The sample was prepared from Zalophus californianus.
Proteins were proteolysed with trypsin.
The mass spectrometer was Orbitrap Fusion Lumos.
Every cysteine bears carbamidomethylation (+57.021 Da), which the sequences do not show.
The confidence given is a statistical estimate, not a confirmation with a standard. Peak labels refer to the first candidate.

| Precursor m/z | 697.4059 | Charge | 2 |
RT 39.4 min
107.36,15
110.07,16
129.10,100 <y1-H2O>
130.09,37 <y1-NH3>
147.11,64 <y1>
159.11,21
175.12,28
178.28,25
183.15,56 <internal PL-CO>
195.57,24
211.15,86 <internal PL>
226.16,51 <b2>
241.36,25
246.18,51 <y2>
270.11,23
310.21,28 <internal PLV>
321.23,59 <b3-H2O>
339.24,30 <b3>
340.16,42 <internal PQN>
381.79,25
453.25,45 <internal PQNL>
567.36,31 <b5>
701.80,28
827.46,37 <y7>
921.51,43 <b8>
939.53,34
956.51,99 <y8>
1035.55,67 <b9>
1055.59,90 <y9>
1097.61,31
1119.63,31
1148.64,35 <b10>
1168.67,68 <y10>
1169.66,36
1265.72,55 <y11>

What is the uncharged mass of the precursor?
Neutral mass: 1392.797 Da; formula: (m/z − 1.00728) × 2.

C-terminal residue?
Lysine, symbol K.

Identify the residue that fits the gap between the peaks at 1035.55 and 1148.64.
The distance between the peaks is 113.09, which fits the residue mass of leucine or isoleucine (L/I), 113.08.

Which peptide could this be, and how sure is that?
{"KPLVEEPQNLVK": "98%"}